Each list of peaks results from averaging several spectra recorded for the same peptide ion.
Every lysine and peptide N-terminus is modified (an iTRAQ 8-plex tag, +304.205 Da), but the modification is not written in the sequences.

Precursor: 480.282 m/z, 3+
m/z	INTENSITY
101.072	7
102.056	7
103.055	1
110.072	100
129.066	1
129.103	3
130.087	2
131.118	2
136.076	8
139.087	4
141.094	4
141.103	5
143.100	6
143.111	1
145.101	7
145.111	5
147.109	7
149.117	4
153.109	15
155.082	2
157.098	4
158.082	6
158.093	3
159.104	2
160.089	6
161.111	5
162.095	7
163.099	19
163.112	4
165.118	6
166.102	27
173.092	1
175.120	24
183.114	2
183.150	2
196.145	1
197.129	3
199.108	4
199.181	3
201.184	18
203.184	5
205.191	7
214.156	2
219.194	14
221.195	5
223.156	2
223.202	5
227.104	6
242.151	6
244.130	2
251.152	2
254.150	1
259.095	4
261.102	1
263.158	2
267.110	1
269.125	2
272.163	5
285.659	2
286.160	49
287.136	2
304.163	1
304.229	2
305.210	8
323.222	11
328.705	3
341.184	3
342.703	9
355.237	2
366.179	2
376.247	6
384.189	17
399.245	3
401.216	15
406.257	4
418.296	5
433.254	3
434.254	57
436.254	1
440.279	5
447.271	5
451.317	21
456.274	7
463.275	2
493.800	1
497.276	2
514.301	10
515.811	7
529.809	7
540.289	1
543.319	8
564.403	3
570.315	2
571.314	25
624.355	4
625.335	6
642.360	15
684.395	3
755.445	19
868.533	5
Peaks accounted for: 175.120 -> y1; 304.163 -> y2; 401.216 -> y3; 514.301 -> y4; 642.360 -> y5; 755.445 -> y6; 868.533 -> y7; 434.254 -> b1; 571.314 -> b2; 286.160 -> b2²⁺; 684.395 -> b3; 342.703 -> b3²⁺; 399.245 -> b4²⁺; 463.275 -> b5²⁺; 158.093 -> y1-NH3; 287.136 -> y2-NH3; 384.189 -> y3-NH3; 497.276 -> y4-NH3; 624.355 -> y5-H2O; 625.335 -> y5-NH3; 406.257 -> a1; 543.319 -> a2; 199.108 -> internal PE-CO; 214.156 -> internal LQ-CO; 223.156 -> internal HL-CO; 227.104 -> internal PE; 242.151 -> internal LQ; 251.152 -> internal HL; 355.237 -> internal LLQ; 101.072 -> immonium Q; 102.056 -> immonium E; 110.072 -> immonium H; 305.210 -> whole tag
Top candidate: EHLLQLPER (very high)
Elemental formula: C57[13C]7H107N18[15N]O18; Calculated mass: 1437.8247 Da; Backbone bonds with an ion: 8 of 8; Residues the ladder does not order: none

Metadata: The sample under study is from Escherichia coli. Fragmented using HCD.